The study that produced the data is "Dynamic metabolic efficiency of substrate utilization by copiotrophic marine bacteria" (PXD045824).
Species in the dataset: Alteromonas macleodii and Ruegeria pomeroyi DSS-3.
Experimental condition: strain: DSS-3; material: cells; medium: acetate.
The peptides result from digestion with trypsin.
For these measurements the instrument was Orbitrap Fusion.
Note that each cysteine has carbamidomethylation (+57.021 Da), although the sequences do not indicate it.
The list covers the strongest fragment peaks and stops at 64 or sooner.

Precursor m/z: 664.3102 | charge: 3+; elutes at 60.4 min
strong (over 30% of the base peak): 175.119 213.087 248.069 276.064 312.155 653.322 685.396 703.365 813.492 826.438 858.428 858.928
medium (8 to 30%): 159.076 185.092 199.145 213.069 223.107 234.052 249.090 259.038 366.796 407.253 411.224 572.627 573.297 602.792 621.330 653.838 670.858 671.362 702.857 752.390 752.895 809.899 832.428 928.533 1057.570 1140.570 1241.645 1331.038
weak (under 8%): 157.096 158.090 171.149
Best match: DCPDVVTM[Oxidation]EDKPSQVVR
Posterior probability: 99%
Close rivals: none found
Elemental formula: C81H135N23O31S2
Cleavages seen: 11 of 16
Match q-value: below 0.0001
Protein: Phosphate acyltransferase (plsX, Q5LQJ6)
Position in protein: 74-90
Precursor neutral mass: 1989.909 Da
Ions assigned: 157.096 internal-PS-28, 158.090 y1-17, 171.149 internal-VV-28, 175.119 y1, 185.092 internal-PS, 199.145 internal-VV, 213.087 internal-PD, 248.069 a2, 249.090 internal-TM[Oxidation], 276.064 b2, 312.155 internal-PDV, 407.253 y7^2, 411.224 internal-PDVV, 572.627 y15^3, 602.792 y10^2, 653.322 y11^2, 670.858 y12-64^2, 671.362 y12-64^2 M+1, 685.396 y6, 702.857 y12^2, 752.390 y13^2, 752.895 y13^2 M+1, 809.899 y14^2, 813.492 y7, 826.438 y15-64^2, 858.428 y15^2, 858.928 y15^2 M+1, 928.533 y8, 1057.570 y9, 1241.645 y11-64